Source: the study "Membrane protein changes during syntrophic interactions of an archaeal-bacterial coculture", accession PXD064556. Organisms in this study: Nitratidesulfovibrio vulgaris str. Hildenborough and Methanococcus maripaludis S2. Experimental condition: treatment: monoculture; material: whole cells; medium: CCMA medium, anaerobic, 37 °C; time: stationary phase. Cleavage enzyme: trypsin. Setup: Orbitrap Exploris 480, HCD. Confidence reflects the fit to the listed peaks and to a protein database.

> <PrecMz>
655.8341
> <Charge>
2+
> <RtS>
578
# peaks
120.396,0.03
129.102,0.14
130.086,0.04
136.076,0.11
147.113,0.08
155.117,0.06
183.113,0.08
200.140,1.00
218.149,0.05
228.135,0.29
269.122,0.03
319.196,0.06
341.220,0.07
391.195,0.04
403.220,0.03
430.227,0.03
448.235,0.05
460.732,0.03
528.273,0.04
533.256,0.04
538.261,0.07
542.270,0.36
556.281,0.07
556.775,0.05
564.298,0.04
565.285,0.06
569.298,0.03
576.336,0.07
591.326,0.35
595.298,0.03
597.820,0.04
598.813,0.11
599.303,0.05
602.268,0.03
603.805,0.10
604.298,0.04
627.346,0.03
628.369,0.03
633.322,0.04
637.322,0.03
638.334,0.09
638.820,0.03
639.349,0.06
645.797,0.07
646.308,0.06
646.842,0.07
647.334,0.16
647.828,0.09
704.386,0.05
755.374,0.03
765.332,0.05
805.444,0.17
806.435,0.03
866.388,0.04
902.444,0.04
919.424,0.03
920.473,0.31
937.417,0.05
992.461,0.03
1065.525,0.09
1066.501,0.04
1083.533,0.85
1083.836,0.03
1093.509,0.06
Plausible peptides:
* NIYDTQKETAK, probability 0.99
Chemical formula: C56H91N15O21
Calculated mass: 1309.6514 Da
Mass error: +1.7 ppm
Cleavages seen: 10 of 10
Source protein: Phytoene dehydrogenase-like protein (MMP0146, Q6M0X2)
Protein's organism: Methanococcus maripaludis
Stretches of unproven order: none
Marked peaks: 129.10: y1-H2O, 130.09: y1-NH3, 136.08: Y immonium, 147.11: y1, 200.14: a2, 218.15: y2, 228.14: b2, 319.20: y3, 391.20: b3, 403.22: y7++, 430.23: y4-H2O, 448.24: y4, 460.73: y8++, 533.26: y9-H2O++, 538.26: b9-H2O++, 542.27: y9++, 576.34: y5, 598.81: y10++, 704.39: y6, 805.44: y7, 902.44: y8-H2O, 920.47: y8, 992.46: b8, 1065.53: y9-H2O, 1066.50: y9-NH3, 1083.53: y9, 1093.51: b9